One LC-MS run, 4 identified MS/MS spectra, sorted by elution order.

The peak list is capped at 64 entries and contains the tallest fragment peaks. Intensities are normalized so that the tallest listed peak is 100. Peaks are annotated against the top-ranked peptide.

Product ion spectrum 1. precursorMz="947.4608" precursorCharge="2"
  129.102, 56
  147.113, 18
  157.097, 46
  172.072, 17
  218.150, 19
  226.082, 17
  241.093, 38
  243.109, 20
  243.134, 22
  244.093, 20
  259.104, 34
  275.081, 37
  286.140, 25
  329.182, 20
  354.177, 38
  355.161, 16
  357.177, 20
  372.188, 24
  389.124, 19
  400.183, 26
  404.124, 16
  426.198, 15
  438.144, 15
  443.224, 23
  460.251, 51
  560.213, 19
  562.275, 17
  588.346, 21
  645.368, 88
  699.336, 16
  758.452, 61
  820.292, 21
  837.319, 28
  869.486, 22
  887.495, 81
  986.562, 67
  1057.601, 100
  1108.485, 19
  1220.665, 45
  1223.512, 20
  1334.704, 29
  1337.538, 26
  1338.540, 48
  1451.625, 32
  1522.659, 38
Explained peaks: 147.113: y1 | 218.150: y2 | 460.251: y4 | 588.346: y5 | 645.368: y6 | 758.452: y7 | 887.495: y8 | 986.562: y9 | 1057.601: y10 | 1220.665: y11 | 1334.704: y12 | 157.097: b1 | 286.140: b2 | 400.183: b3 | 560.213: b4 | 837.319: b6 | 329.182: y3-17 | 443.224: y4-17 | 869.486: y8-18 | 820.292: b6-17 | 129.102: a1 | 372.188: a3 | 226.082: internal EN-18 | 243.109: internal NQ | 243.134: internal EL | 244.093: internal EN | 275.081: internal NC[+57.0215] | 389.124: internal NC[+57.0215]N | 404.124: internal ENC[+57.0215] | 438.144: internal C[+57.0215]NY
Best hit: [+43.0058]-LENC[+57.0215]NYAVELGKNQAK (0.99)
Calculated mass: 1892.9051 Da; Explained intensity: 73%; Backbone bonds with an ion: 14 of 15; Residues the ladder does not order: N13-Q14

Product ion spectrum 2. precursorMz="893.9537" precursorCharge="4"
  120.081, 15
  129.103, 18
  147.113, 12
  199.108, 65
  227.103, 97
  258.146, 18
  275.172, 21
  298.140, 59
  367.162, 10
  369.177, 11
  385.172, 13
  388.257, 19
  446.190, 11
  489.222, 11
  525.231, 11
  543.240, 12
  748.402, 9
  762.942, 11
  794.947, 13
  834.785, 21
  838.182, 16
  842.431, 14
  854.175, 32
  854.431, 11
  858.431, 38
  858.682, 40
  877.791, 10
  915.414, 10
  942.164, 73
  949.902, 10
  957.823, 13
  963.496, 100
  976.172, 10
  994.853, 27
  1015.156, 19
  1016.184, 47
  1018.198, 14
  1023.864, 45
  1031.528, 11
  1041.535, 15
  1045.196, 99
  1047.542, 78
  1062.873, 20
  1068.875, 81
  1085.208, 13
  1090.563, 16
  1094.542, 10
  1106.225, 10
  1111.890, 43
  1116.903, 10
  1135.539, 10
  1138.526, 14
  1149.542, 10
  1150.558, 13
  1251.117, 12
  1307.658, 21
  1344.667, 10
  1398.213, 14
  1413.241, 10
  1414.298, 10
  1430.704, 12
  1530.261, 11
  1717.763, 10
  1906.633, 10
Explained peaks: 147.113: y1 | 275.172: y2 | 388.257: y3 | 794.947: y13^2 | 834.785: y21^3 | 963.496: y25^3 | 1016.184: y27^3 | 1045.196: y28^3 | 1068.875: y29^3 | 1111.890: y30^3 | 858.431: y31^4 | 369.177: b4 | 129.103: y1-18 | 258.146: y2-17 | 762.942: y13-64^2 | 298.140: internal APE | 385.172: internal PEAS | 543.240: internal PEASGT | 858.682: y31^4 iso1
Best hit: AAPEASGTPSSDAVSRLEEEM[+15.9949]RKLQATVQELQK (0.90)
Calculated mass: 3571.7788 Da; Explained intensity: 43%; Backbone bonds with an ion: 11 of 32; Residues the ladder does not order: G7-T8, P9-D12, A13-E20, M21-E30

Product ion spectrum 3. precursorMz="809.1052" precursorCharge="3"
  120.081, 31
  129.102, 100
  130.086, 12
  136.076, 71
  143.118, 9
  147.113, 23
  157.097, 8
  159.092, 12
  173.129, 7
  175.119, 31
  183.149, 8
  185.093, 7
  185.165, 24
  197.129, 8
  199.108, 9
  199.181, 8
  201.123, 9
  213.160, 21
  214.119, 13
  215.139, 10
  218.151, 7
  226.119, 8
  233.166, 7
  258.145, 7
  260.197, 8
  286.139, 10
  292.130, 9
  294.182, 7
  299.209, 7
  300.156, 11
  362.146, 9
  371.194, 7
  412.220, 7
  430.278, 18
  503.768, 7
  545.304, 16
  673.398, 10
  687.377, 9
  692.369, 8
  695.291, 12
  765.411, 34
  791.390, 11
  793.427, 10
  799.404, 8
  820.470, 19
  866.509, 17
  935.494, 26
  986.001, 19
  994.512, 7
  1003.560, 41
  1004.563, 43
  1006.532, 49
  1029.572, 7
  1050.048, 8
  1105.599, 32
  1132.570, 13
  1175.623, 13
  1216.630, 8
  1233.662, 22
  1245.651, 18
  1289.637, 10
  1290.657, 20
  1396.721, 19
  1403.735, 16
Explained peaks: 175.119: y1 | 430.278: y4 | 545.304: y5 | 673.398: y6 | 820.470: y7 | 935.494: y8 | 1006.532: y9 | 503.768: y9^2 | 1105.599: y10 | 1233.662: y11 | 1396.721: y12 | 986.001: y17^2 | 1050.048: y18^2 | 157.097: b1 | 214.119: b2 | 866.509: b8 | 1029.572: b9 | 1216.630: y11-17 | 129.102: a1 | 299.209: a3 | 173.129: internal SI-28 | 185.093: internal PS | 201.123: internal SI | 286.139: internal VAD | 292.130: internal YQ | 300.156: internal DAL | 371.194: internal DALA | 412.220: internal PSIN | 120.081: imm(F) | 136.076: imm(Y)
Best hit: [+43.0058]-LGIKPSINYYQVADFKDALAR (0.99)
Calculated mass: 2424.2801 Da; Explained intensity: 56%; Backbone bonds with an ion: 15 of 20; Residues the ladder does not order: P5-N8, A18-A20

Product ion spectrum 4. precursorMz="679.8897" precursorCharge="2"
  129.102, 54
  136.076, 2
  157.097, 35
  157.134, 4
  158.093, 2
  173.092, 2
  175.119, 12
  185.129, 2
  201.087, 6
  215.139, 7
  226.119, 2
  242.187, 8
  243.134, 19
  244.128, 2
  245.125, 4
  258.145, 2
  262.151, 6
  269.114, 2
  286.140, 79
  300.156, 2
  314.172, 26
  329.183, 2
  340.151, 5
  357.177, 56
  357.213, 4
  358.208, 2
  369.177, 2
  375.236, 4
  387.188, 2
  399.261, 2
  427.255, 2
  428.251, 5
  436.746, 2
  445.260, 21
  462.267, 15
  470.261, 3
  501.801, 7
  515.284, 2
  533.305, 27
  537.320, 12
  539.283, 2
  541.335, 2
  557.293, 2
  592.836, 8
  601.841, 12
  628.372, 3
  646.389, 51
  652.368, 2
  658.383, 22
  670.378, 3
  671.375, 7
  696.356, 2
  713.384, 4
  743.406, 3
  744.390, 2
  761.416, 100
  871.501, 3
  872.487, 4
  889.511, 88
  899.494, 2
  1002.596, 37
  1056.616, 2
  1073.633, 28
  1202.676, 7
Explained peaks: 175.119: y1 | 262.151: y2 | 375.236: y3 | 462.267: y4 | 533.305: y5 | 646.389: y6 | 761.416: y7 | 889.511: y8 | 445.260: y8^2 | 1002.596: y9 | 501.801: y9^2 | 1073.633: y10 | 537.320: y10^2 | 1202.676: y11 | 601.841: y11^2 | 157.097: b1 | 286.140: b2 | 357.177: b3 | 470.261: b4 | 713.384: b6 | 592.836: b11^2 | 158.093: y1-17 | 245.125: y2-17 | 358.208: y3-17 | 628.372: y6-18 | 743.406: y7-18 | 744.390: y7-17 | 871.501: y8-18 | 872.487: y8-17 | 436.746: y8-17^2 | 1056.616: y10-17 | 696.356: b6-17 | 129.102: a1 | 258.145: a2 | 329.183: a3 | 671.375: precursor-17^2 | 157.134: internal AL-28 | 173.092: internal EA-28 | 185.129: internal AL | 201.087: internal EA | 242.187: internal LK | 244.128: internal KD | 300.156: internal DLA | 314.172: internal EAL | 357.213: internal LKD | 387.188: internal DLAS | 428.251: internal ALKD
Best hit: [+43.0058]-LEALKDLASLSR (0.99)
Calculated mass: 1357.7565 Da; Explained intensity: 91%; Backbone bonds with an ion: 11 of 11; Residues the ladder does not order: none

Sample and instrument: Species: Homo sapiens. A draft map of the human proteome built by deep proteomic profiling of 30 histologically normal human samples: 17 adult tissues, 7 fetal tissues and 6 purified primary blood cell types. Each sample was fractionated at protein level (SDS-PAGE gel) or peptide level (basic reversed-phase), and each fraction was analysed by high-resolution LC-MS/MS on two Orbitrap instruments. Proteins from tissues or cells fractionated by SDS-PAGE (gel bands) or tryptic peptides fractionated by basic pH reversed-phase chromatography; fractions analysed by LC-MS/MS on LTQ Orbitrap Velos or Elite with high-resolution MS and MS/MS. The sample: clinical group: histologically normal; time: adult; material: natural killer cells; extract: basic reversed-phase peptide fractionation; method: basic reversed-phase fractionation, LTQ Orbitrap Elite; fraction: 27. The sample was digested using trypsin. Precursors were fragmented using HCD.